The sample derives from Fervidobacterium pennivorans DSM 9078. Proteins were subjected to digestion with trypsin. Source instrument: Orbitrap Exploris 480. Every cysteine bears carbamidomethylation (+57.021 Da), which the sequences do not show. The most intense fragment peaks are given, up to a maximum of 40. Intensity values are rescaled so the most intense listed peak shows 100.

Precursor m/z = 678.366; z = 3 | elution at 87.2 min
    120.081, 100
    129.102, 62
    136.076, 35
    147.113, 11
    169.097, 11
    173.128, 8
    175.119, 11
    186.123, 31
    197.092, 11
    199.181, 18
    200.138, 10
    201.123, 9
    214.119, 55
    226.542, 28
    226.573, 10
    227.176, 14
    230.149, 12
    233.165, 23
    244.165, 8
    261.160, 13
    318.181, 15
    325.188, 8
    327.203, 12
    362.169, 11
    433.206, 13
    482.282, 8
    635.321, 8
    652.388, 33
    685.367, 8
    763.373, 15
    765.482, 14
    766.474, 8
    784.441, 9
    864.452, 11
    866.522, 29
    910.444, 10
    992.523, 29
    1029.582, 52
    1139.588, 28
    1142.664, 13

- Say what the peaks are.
  immonium F at 120.081, b2 at 214.119, y9 at 1029.582, immonium Y at 136.076, y6 at 652.388, a2 at 186.123, y8 at 866.522, int. LF-CO at 233.165, y6-NH3^2+ at 318.181, y7 at 765.482, int. LF at 261.160, y10 at 1142.664, b3 at 327.203, y1 at 175.119, b2-NH3 at 197.092, y4 at 482.282

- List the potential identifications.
  VNLFSDNTIYTLGIVHAR
Assignment confidence: confident, 99%
Runners-up: none close

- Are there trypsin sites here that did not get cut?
  There are none.

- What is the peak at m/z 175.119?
  The m/z 175.119 peak is y1, meaning the last residue (R), charge 1+.